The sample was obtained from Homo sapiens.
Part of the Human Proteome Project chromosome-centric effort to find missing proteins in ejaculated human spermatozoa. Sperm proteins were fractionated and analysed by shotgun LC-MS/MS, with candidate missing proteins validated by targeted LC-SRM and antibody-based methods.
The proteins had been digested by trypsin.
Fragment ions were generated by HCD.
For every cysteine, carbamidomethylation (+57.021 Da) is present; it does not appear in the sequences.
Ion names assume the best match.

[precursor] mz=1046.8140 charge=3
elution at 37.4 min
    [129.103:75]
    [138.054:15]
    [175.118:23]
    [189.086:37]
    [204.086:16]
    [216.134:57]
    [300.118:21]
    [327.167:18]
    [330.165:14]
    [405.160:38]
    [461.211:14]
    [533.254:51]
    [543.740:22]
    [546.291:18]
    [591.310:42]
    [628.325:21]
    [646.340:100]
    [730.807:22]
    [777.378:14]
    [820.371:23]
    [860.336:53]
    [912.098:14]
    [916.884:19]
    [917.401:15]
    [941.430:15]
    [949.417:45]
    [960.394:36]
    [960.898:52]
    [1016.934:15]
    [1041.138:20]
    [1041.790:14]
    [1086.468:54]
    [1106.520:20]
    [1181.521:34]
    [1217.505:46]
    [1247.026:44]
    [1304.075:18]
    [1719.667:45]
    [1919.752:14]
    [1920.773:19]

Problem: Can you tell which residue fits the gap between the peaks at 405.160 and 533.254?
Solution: The distance between the peaks is 128.094, which fits the residue mass of lysine (K), 128.095.

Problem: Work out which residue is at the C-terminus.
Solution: Arginine, R.

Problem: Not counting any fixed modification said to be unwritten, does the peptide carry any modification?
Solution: None.

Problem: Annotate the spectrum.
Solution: 175.118 [y1+ +R], 591.310 [y5+], 820.371 [y7+ +ND], 949.417 [y8+ +E], 1086.468 [y9+ +H], 543.740 [y9++], 1217.505 [y10+ +M], 730.807 [y12++ +NE], 1719.667 [y15+ +GSD], 860.336 [y15++], 916.884 [y16++ +I], 960.394 [y17++ +S], 1016.934 [y18++ +I], 1181.521 [y21++ +TDI], 1247.026 [y22++ +M], 189.086 [b2+ +TS], 405.160 [b4+ +ES], 533.254 [b5+ +K], 646.340 [b6+ +I], 777.378 [b7+ +M], 1106.520 [b10+ +TDI], 300.118 [b3-H2O+], 628.325 [b6-H2O+], 1041.138 [precursor-NH3+++], 216.134 [int(SK)], 330.165 [int(TDI)], 960.898 [y17++ isotope]

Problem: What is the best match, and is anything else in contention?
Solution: TSESKIMTDIISIGSDNEMHENDESVTR
Certainty: very strong, 99%